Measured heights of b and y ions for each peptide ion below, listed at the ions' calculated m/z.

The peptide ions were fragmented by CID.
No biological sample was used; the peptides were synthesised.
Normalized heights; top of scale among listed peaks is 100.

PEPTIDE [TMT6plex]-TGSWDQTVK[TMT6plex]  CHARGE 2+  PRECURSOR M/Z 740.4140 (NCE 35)
331.218 7 b_1
376.276 42 y_1
388.239 5 b_2
475.271 19 b_3
546.798 1 y_7^2+
575.309 1 y_8^2+
576.392 14 y_3
661.351 16 b_4
704.450 80 y_4
776.378 100 b_5
819.477 13 y_5
904.436 10 b_6
1005.484 20 b_7
1092.589 5 y_7
1104.552 23 b_8
1149.610 13 y_8

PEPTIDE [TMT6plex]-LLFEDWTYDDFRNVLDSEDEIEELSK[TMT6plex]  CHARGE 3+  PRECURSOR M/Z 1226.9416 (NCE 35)
376.276 3 y_1
456.338 7 b_2
463.308 5 y_2
576.392 8 y_3
603.407 5 b_3
705.434 6 y_4
732.449 7 b_4
834.477 7 y_5
847.476 36 b_5
915.949 3 b_12^2+
924.967 1 y_14^2+
947.561 5 y_6
972.970 4 b_13^2+
1022.504 3 b_14^2+
1033.556 4 b_6
1076.604 100 y_7
1079.046 10 b_15^2+
1134.603 34 b_7
1136.560 77 b_16^2+
1191.631 15 y_8
1244.597 1 b_18^2+
1297.667 1 b_8
1302.111 23 b_19^2+
1320.673 2 y_9
1323.635 1 y_20^2+
1366.632 7 b_20^2+
1407.705 50 y_10
1412.694 18 b_9
1416.674 32 y_21^2+
1423.174 7 b_21^2+
1487.695 5 b_22^2+
1522.732 5 y_11
1527.720 33 b_10
1538.709 3 y_23^2+
1552.217 3 b_23^2+
1612.243 3 y_24^2+
1635.816 2 y_12
1652.275 4 b_25^2+
1848.928 2 y_14

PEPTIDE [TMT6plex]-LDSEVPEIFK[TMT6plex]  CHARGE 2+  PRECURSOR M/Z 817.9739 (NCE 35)
343.254 8 b_1
376.276 13 y_1
458.281 43 b_2
523.344 19 y_2
545.313 5 b_3
636.428 20 y_3
646.850 6 y_9^2+
674.356 53 b_4
765.471 3 y_4
773.424 80 b_5
862.524 100 y_5
870.477 2 b_6
961.592 23 y_6
999.520 13 b_7
1090.635 5 y_7
1112.604 11 b_8
1177.667 35 y_8
1259.672 8 b_9
1292.694 11 y_9

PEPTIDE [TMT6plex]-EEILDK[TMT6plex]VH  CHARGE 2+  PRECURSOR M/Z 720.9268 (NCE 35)
359.213 8 b_1
488.255 21 b_2
541.824 1 y_7^2+
593.858 63 b_6^2+
601.339 14 b_3
612.403 50 y_3
643.392 100 b_7^2+
714.424 4 b_4
727.430 4 y_4
829.450 66 b_5
840.514 12 y_5
953.598 12 y_6
1082.641 7 y_7
1186.708 3 b_6
1285.777 13 b_7

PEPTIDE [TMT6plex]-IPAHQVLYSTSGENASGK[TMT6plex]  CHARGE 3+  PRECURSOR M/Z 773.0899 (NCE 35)
324.705 3 b_4^2+
343.254 10 b_1
376.276 34 y_1
388.734 20 b_5^2+
417.730 2 y_6^2+
433.297 28 y_2
438.269 27 b_6^2+
446.240 2 y_7^2+
489.756 5 y_8^2+
494.811 60 b_7^2+
511.344 5 b_3
520.329 55 y_3
540.280 9 y_9^2+
576.342 44 b_8^2+
583.796 2 y_10^2+
591.366 22 y_4
619.858 14 b_9^2+
648.403 12 b_4
665.328 5 y_11^2+
670.382 7 b_10^2+
705.409 54 y_5
713.898 10 b_11^2+
721.870 12 y_12^2+
742.409 27 b_12^2+
776.462 3 b_5
806.930 59 b_13^2+
834.452 16 y_6
835.433 10 y_14^2+
863.952 43 b_14^2+
875.530 12 b_6
891.473 40 y_7
899.470 100 b_15^2+
903.963 9 y_15^2+
939.481 3 y_16^2+
942.986 33 b_16^2+
971.497 21 b_17^2+
978.505 32 y_8
988.008 5 y_17^2+
988.614 13 b_7
1079.553 20 y_9
1151.677 7 b_8
1166.585 13 y_10
1238.709 1 b_9
1329.648 6 y_11
1339.757 1 b_10
1442.732 1 y_12

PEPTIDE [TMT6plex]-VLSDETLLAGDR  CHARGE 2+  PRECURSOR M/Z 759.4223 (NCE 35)
329.239 25 b_1
347.167 2 y_3
418.204 5 y_4
437.735 1 y_8^2+
442.323 16 b_2
529.355 8 b_3
531.289 7 y_5
644.382 81 b_4
745.420 23 y_7
773.424 17 b_5
874.472 100 b_6
987.556 30 b_7
989.490 14 y_9
1076.522 40 y_10
1100.640 25 b_8
1171.677 19 b_9
1189.606 67 y_11
1228.699 3 b_10
1343.726 36 b_11

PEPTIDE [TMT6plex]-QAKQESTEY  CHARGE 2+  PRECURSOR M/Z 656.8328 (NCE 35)
311.124 6 y_2
343.213 7 b_4^2+
407.735 2 b_5^2+
412.171 7 y_3
429.266 7 b_2
442.703 6 y_7^2+
451.251 3 b_6^2+
478.222 3 y_8^2+
499.203 6 y_4
501.775 13 b_7^2+
557.361 46 b_3
566.296 100 b_8^2+
628.246 12 y_5
685.419 7 b_4
756.305 6 y_6
814.462 14 b_5
884.400 13 y_7
901.494 8 b_6
1002.542 9 b_7

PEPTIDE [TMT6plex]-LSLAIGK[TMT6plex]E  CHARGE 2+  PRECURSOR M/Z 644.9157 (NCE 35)
343.254 42 b_1
430.286 45 b_2
505.318 13 y_2
543.370 50 b_3
562.340 100 y_3
571.389 51 b_7^2+
614.407 94 b_4
675.424 65 y_4
727.492 52 b_5
746.461 76 y_5
784.513 13 b_6
859.545 37 y_6
946.577 88 y_7

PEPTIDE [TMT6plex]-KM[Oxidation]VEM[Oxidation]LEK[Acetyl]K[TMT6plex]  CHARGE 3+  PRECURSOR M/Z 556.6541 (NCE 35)
188.642 1 y_1^2+
273.694 8 y_2^2+
302.688 3 b_3^2+
338.216 6 y_3^2+
358.265 2 b_1
367.209 7 b_4^2+
376.276 71 y_1
394.758 16 y_4^2+
440.727 26 b_5^2+
468.275 21 y_5^2+
497.269 31 b_6^2+
505.301 13 b_2
532.797 6 y_6^2+
546.381 44 y_2
561.790 1 b_7^2+
582.331 5 y_7^2+
604.369 9 b_3
646.843 100 b_8^2+
655.849 2 y_8^2+
675.424 32 y_3
733.412 12 b_4
788.508 13 y_4
880.447 8 b_5
935.543 6 y_5
993.531 4 b_6
1122.574 2 b_7

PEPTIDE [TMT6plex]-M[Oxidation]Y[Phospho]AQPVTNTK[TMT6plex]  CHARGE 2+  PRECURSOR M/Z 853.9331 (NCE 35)
376.276 27 y_1
377.206 10 b_1
477.323 31 y_2
544.319 1 y_8^2+
591.366 17 y_3
620.235 4 b_2
665.834 2 y_9^2+
691.272 13 b_3
692.414 47 y_4
791.482 22 y_5
819.331 78 b_4
888.535 100 y_6
916.384 1 b_5
1015.452 28 b_6
1016.594 22 y_7
1087.631 6 y_8
1116.500 1 b_7
1230.543 10 b_8
1330.661 9 y_9
1331.590 7 b_9

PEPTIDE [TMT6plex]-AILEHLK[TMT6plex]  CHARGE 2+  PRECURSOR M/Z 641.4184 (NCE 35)
301.207 45 b_1
376.276 91 y_1
378.234 2 y_4^2+
397.242 4 b_5^2+
414.291 61 b_2
434.776 4 y_5^2+
453.784 2 b_6^2+
489.360 65 y_2
491.318 7 y_6^2+
527.375 53 b_3
626.419 100 y_3
656.418 84 b_4
755.461 46 y_4
793.477 59 b_5
868.545 66 y_5
906.561 46 b_6
981.629 36 y_6